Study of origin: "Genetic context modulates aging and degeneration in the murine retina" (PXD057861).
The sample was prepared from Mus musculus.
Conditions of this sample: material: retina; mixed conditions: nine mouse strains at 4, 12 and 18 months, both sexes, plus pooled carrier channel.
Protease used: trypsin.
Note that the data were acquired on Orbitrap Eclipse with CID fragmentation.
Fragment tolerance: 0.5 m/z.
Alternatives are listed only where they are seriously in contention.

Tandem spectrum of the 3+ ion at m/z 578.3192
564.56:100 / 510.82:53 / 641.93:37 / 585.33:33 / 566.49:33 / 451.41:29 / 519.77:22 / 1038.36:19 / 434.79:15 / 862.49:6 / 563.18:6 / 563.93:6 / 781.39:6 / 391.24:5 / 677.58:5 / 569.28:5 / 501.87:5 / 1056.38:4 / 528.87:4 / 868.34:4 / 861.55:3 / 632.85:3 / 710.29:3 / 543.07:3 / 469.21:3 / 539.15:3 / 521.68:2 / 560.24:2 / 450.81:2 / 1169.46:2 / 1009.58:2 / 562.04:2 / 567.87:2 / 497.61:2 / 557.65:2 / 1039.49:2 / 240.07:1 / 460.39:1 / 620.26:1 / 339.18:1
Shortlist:
- HEDTNLASSTIIK[+304.2071], probability 99%
Elemental formula: C68[13C]7H126N18[15N]2O26
Precursor mass error: +1.7 ppm
Bond coverage: 6 of 12
Taxon: Mus musculus
Observed mass: 1731.936 Da
Identified fragments:
564.56:100 "y2" / 510.82:53 "none" / 641.93:37 "b12++" / 585.33:33 "b11++" / 566.49:33 "none" / 451.41:29 "y1" / 519.77:22 "b10-H2O++" / 1038.36:19 "b10-H2O" / 434.79:15 "b8++" / 862.49:6 "none" / 563.18:6 "none" / 563.93:6 "none" / 781.39:6 "b7" / 391.24:5 "b7++" / 677.58:5 "y3" / 569.28:5 "none" / 501.87:5 "none" / 1056.38:4 "b10" / 528.87:4 "b10++" / 868.34:4 "b8" / 861.55:3 "none" / 632.85:3 "b12-H2O++" / 710.29:3 "b6" / 543.07:3 "none" / 469.21:3 "b9-H2O++" / 539.15:3 "none" / 521.68:2 "none" / 560.24:2 "none" / 450.81:2 "none" / 1169.46:2 "b11" / 1009.58:2 "none" / 562.04:2 "none" / 567.87:2 "none" / 497.61:2 "none" / 557.65:2 "none" / 1039.49:2 "none" / 240.07:1 "none" / 460.39:1 "none" / 620.26:1 "none" / 339.18:1 "none"